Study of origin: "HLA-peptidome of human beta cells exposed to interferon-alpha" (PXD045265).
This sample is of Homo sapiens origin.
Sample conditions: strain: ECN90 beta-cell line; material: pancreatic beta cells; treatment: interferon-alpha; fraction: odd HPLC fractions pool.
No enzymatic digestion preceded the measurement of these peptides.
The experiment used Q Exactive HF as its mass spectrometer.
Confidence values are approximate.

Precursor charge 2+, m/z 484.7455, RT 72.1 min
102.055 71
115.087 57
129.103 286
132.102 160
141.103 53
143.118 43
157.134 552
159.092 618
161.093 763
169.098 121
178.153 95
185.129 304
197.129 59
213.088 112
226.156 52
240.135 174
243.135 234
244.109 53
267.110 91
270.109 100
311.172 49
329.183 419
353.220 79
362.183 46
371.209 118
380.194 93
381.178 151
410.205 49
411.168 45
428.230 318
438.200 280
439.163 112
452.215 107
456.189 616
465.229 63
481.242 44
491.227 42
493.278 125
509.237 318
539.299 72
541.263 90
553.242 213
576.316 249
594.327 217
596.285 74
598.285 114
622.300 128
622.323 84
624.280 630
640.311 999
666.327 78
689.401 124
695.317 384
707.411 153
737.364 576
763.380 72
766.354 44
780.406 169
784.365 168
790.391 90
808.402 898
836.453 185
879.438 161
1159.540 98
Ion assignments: {"141.103": "int(PA-CO)", "157.134": "a2", "159.092": "imm(W)", "161.093": "y2", "169.098": "int(PA)", "185.129": "b2", "213.088": "int(PD)", "240.135": "int(PAA)", "244.109": "int(WG)", "270.109": "int(GPD)", "311.172": "y4-H2O", "329.183": "y4", "371.209": "b3", "381.178": "int(PDPA)", "428.230": "b4", "452.215": "int(PDPAA)", "456.189": "int(WGPD)", "541.263": "y6", "598.285": "y7", "622.300": "b6-H2O", "640.311": "b6", "737.364": "b7", "766.354": "y8-H2O", "780.406": "a8", "784.365": "y8", "790.391": "b8-H2O", "808.402": "b8", "879.438": "b9"}
Match: ALWGPDPAAA - secure, 99%
Theoretical neutral mass: 967.4763 Da
Mass error: +0.1 ppm
Share of listed intensity explained: 61%
Bonds covered: 7 of 9
Residues the ladder does not order: A1-L2, P5-D6